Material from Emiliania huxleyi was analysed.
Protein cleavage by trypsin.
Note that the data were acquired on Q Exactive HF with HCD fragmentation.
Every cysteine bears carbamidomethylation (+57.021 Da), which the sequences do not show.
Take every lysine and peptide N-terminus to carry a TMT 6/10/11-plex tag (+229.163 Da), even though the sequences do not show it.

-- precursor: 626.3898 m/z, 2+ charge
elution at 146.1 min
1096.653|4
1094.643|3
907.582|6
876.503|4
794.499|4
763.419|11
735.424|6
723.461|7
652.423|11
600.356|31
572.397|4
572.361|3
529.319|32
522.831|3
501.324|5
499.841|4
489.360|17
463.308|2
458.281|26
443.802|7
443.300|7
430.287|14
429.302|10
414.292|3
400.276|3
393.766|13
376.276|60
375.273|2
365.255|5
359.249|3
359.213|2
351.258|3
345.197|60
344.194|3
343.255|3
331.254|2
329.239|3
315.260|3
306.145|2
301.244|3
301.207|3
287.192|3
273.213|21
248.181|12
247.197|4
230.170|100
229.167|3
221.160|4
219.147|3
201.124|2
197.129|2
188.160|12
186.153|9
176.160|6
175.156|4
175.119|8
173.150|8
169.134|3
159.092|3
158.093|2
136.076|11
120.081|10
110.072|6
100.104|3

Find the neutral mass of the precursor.
1250.765 Da, which is the difference m/z − 1.00728 multiplied by 2.

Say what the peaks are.
376.276 [y1 +K], 489.360 [y2 +I], 652.423 [y3 +Y], 723.461 [y4 +A], 794.499 [y5 +A], 907.582 [y6 +L], 345.197 [b1 +D], 458.281 [b2 +L], 529.319 [b3 +A], 600.356 [b4 +A], 763.419 [b5 +Y], 876.503 [b6 +I], 359.249 [y1-NH3], 430.287 [a2], 501.324 [a3], 572.361 [a4], 735.424 [a5], 306.145 [int. AAY], 136.076 [Y immonium], 230.170 [tag ion]

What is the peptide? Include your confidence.
DLAAYIK 0.99

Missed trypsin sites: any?
No.

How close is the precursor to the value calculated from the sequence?
A theoretical m/z of 626.3893 puts the error at +0.8 ppm.

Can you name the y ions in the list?
y1, y2, y3, y4, y5 and y6.

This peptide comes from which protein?
Dynein light chain (DYNL1, R1EF95), residues 37 to 43.